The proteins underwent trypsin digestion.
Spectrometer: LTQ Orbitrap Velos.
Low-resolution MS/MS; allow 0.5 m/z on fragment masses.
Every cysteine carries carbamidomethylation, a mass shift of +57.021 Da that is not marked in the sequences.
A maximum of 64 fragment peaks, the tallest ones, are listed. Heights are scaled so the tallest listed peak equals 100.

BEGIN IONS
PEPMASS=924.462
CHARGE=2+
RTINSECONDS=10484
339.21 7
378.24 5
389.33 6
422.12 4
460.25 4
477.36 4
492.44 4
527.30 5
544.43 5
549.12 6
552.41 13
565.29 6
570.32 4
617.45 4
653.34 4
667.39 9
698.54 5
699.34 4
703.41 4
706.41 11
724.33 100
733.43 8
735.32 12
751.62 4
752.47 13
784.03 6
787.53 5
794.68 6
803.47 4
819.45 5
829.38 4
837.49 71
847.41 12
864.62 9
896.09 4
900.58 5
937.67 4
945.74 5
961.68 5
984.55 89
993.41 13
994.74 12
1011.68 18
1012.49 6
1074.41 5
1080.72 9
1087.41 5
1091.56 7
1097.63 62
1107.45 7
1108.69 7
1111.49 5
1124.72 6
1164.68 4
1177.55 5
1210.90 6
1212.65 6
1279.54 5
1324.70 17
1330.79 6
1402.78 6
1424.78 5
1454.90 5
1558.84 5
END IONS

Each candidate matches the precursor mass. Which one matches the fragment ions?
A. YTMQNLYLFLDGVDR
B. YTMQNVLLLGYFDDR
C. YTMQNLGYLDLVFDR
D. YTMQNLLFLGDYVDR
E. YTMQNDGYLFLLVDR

Result: D, YTMQNLLFLGDYVDR.

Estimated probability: 0.99
Ion assignments: {"y3+": 389.33, "y4+": 552.41, "y5+": 667.39, "y6+": 724.33, "y7+": 837.49, "y8+": 984.55, "y9+": 1097.63, "y10+": 1210.90, "y11+": 1324.70, "b7+": 864.62, "b8+": 1011.68, "b9+": 1124.72, "b13+": 1558.84, "y6-H2O+": 706.41, "y7-H2O+": 819.45, "y9-NH3+": 1080.72, "b3-H2O+": 378.24, "b6-H2O+": 733.43, "b7-NH3+": 847.41, "b8-H2O+": 993.41, "b8-NH3+": 994.74, "b10-NH3+": 1164.68, "b11-NH3+": 1279.54, "b8+ isotope": 1012.49}